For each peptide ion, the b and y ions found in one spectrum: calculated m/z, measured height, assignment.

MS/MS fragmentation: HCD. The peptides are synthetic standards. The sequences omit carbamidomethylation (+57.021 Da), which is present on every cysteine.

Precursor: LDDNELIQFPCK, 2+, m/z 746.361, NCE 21
147.113 8 y1
229.118 9 b2
307.143 6 y2
344.145 10 b3
404.196 100 y3
458.188 10 b4
551.265 78 y4
587.231 35 b5
632.306 6 y10++
679.323 86 y5
700.315 37 b6
792.407 67 y6
813.399 32 b7
905.491 52 y7
941.457 24 b8
1034.534 16 y8
1088.526 33 b9
1148.577 8 y9
1263.604 14 y10
1345.609 4 b11
1378.631 6 y11

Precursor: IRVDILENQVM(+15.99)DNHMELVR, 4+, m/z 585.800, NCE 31
175.119 18 y1
242.648 2 b4++
270.192 4 b2
274.187 4 y2
300.157 2 y7+++
355.732 2 b6++
387.271 9 y3
392.710 5 y6++
420.534 3 y10+++
449.732 9 y7++
477.274 5 b8++
484.288 54 b4
507.245 11 y8++
516.314 11 y4
541.304 6 b9++
580.763 51 y9++
597.372 100 b5
630.297 48 y10++
647.354 19 y5
694.326 6 y11++
710.456 57 b6
721.869 2 b12++
751.348 18 y12++
784.413 9 y6
815.869 8 y13++
839.499 31 b7
872.411 2 y14++
898.456 7 y7
953.541 8 b8
1013.483 11 y8
1081.600 5 b9
1160.519 6 y9
1259.587 3 y10

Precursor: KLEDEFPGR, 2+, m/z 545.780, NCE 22
175.119 5 y1
232.140 2 y2
242.186 32 b2
329.193 24 y3
371.229 22 b3
476.262 34 y4
481.733 5 y8++
486.256 51 b4
605.304 71 y5
615.298 20 b5
720.331 39 y6
762.367 12 b6
849.374 100 y7
916.441 2 b8
962.458 98 y8

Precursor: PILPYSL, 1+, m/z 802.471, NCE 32
132.102 1 y1
211.144 83 b2
219.134 10 y2
324.228 26 b3
382.197 11 y3
421.281 8 b4
479.250 100 y4
584.344 4 b5
592.334 25 y5
671.376 4 b6

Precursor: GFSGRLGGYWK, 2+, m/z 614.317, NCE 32
147.113 52 y1
205.097 13 b2
292.129 2 b3
333.192 36 y2
448.225 2 b9++
468.756 3 y8++
496.255 4 y3
505.252 10 b5
512.272 16 y9++
541.264 4 b10++
553.277 4 y4
585.806 13 y10++
610.298 8 y5
618.336 2 b6
675.357 6 b7
723.382 5 y6
732.379 17 b8
895.442 100 b9
936.505 9 y8
1023.537 32 y9
1081.521 43 b10

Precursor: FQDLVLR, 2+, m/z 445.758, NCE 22
175.119 4 y1
276.134 41 b2
288.203 7 y2
372.224 8 y6++
387.271 10 y3
391.161 10 b3
500.355 12 y4
504.245 2 b4
615.382 100 y5
743.441 12 y6